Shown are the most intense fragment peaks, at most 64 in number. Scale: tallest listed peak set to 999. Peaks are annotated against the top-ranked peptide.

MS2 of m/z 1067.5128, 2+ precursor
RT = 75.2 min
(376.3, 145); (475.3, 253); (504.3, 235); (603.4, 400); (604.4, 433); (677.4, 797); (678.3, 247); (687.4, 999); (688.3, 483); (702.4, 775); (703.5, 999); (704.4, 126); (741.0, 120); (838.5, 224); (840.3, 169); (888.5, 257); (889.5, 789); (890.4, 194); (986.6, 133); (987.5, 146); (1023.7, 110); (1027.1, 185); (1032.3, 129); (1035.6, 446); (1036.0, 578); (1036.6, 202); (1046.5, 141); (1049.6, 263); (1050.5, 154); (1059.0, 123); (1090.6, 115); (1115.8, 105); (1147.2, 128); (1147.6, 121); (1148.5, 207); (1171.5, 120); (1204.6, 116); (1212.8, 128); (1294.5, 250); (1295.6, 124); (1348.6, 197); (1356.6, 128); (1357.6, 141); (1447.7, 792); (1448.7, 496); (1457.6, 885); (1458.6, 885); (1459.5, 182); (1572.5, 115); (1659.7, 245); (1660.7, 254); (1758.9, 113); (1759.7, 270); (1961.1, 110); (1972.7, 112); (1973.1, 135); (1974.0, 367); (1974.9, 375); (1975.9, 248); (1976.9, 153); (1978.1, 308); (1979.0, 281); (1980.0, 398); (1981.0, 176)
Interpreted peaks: 687.4: y7, 1090.6: y11, 1147.6: y12, 1294.5: y13, 1457.6: y14, 1572.5: y15, 1659.7: y16, 1758.9: y17, 376.3: b1, 475.3: b2, 677.4: b4, 840.3: b5, 987.5: b6, 1348.6: b10, 1447.7: b11, 678.3: b4 isotope, 688.3: y7 isotope, 1295.6: y13 isotope, 1448.7: b11 isotope, 1458.6: y14 isotope, 1660.7: y16 isotope
Rank 1: (tmtpro)-AVSDYFGGSC(cam)VPGAGETR (confidence 99%)
Modified residues: a TMTpro tag on the N-terminus and carbamidomethylation on C10 | Elemental formula: C85[13C]7H141N23[15N]2O31S | Calculated mass: 2133.0122 Da | Share of listed intensity explained: 41% | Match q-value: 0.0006 | Measured neutral mass: 2133.011 Da

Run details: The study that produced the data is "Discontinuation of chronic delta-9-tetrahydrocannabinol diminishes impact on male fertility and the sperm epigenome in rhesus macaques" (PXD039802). The biological material was derived from Macaca mulatta. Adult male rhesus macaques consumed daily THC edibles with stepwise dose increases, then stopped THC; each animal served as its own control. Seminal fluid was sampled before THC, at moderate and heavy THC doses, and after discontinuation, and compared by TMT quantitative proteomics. Conditions of this sample: run type: fraction series; material: seminal fluid; mixed conditions: pre-THC, moderate THC, heavy THC and post-discontinuation samples plus pooled reference. Cleavage enzyme: trypsin. The spectra were recorded on Orbitrap Fusion. Fragment m/z values are accurate only to about 0.5.